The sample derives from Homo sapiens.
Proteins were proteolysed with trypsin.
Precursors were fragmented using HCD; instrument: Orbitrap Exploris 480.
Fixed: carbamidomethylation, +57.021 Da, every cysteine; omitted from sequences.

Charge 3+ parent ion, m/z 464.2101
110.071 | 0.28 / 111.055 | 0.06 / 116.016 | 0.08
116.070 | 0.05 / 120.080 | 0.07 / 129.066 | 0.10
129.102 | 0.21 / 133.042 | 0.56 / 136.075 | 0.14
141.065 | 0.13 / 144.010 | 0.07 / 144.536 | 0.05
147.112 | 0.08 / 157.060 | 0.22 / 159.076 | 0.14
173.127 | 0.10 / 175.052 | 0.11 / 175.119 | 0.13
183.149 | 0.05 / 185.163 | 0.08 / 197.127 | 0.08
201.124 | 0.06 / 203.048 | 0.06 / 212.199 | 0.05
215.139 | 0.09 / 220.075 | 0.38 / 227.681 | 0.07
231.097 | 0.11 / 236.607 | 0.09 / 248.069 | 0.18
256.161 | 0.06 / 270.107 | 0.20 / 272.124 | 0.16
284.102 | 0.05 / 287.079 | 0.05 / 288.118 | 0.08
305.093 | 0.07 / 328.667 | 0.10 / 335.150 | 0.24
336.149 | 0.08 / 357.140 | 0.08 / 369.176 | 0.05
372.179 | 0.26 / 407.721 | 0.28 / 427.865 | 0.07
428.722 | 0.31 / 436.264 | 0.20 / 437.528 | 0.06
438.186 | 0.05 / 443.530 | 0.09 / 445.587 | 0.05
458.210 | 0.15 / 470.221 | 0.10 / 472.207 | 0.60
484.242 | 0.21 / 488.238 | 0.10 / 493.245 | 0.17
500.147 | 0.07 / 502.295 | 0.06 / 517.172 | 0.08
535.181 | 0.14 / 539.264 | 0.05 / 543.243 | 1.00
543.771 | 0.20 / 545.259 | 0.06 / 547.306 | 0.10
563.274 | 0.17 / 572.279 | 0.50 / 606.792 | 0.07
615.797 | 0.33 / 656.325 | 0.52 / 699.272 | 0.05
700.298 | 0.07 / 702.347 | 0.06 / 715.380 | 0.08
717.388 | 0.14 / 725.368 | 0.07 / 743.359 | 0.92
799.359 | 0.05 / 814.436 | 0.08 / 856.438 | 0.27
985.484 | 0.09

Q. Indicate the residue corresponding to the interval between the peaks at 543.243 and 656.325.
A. The distance between the peaks is 113.082, which fits the residue mass of leucine or isoleucine (L/I), 113.084.

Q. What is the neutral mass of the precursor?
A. 1389.608 Da, obtained as 3 × (m/z − 1.00728).

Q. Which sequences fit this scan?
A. CSGTELSLAHCR (0.99)

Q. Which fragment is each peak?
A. 175.119 is y1+ | 335.150 is y2+ | 472.207 is y3+ | 236.607 is y3++ | 543.243 is y4+ | 272.124 is y4++ | 656.325 is y5+ | 328.667 is y5++ | 743.359 is y6+ | 372.179 is y6++ | 856.438 is y7+ | 428.722 is y7++ | 985.484 is y8+ | 493.245 is y8++ | 543.771 is y9++ | 572.279 is y10++ | 615.797 is y11++ | 248.069 is b2+ | 305.093 is b3+ | 535.181 is b5+ | 484.242 is y8-H2O++ | 563.274 is y10-H2O++ | 606.792 is y11-H2O++ | 287.079 is b3-H2O+ | 517.172 is b5-H2O+ | 133.042 is a1+ | 220.075 is a2+ | 458.210 is precursor-H2O+++ | 141.065 is internal GT-H2O | 159.076 is internal GT | 173.127 is internal LS-CO | 201.124 is internal LS | 231.097 is internal TE | 270.107 is internal GTE-H2O | 288.118 is internal GTE | 110.071 is imm H

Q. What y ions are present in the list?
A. y1, y2, y3, y4, y5, y6, y7, y8, y9, y10 and y11.